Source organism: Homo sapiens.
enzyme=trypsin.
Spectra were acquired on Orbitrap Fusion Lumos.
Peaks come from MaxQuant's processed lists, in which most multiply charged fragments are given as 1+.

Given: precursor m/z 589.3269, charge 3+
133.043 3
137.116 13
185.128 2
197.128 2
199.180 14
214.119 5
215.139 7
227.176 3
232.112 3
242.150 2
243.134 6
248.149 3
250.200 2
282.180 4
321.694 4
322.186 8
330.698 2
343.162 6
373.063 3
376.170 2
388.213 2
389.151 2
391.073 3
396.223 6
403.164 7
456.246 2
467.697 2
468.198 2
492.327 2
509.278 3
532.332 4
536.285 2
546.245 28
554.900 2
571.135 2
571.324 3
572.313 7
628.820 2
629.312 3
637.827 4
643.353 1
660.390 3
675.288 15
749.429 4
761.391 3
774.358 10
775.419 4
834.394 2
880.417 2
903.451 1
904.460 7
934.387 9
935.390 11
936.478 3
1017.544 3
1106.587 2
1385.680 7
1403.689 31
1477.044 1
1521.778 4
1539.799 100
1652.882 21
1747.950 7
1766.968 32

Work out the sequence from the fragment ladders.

Given a precursor m/z of 589.3269 and a charge of 3+, the neutral mass equals 1764.959 Da.

y series, C-terminal end first, starting from the mass of water plus a proton (19.018):
y1 185.128: +166.110 = R(+10.01)
y2 282.180: +97.052 = P
y3 396.223: +114.043 = N
y4 532.332: +136.109 = K(+8.01)
y5 660.390: +128.058 = Q
y6 775.419: +115.029 = D
y7 904.460: +129.041 = E
y8 1017.544: +113.084 = L/I
y 1403.689: +386.145 = an unread stretch
y 1539.799: +136.110 = K(+8.01)
y 1652.882: +113.083 = L/I
From the final y ion to the whole peptide (MH+): 113.08 = L/I

b series (read from the N-terminus; start 1.007, a proton):
b2 227.176: +226.169 = tentatively L/I + L/I
b4 492.327: +265.151 = maybe H + K; order not shown
b6 749.429: +257.102 = maybe A + W, or E + Q; order not shown
b 1106.587: +357.158 = an unread stretch

Between the cleavages of b 492.327 and y 1403.689, by the precursor mass: 129.04 = E

These steps get as far as LLK(+8)E[257.102]LEDQK(+8)NPR(+10), leaving the gaps open. Any L could be I.

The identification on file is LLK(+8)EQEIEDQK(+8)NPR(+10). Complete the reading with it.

257.102 = QE (calculated 257.101)
The peptide's calculated mass is 1764.958 Da.

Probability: 0.99
Marked peaks: y1 +R(+10) (185.128); y2 +P (282.180); y3 +N (396.223); y4 +K(+8) (532.332); y5 +Q (660.390); y5^2+ (330.698); y6 +D (775.419); y6^2+ (388.213); y7 +E (904.460); y8 +I (1017.544); y8^2+ (509.278); y10^2+ +QE (637.827); y11 +E (1403.689); y12 +K(+8) (1539.799); y13 +L (1652.882); b2 +LL (227.176); b4 +K(+8)E (492.327); b6 +QE (749.429); b9 +IED (1106.587); y5-NH3^2+ (322.186); y10-H2O^2+ (628.820); y10-NH3^2+ (629.312); y11-H2O (1385.680); y12-H2O (1521.778); y12-H2O^2+ (761.391); a2 (199.180); int(EI-CO) (215.139); int(EI) (243.134); int(LK(+8)) (250.200)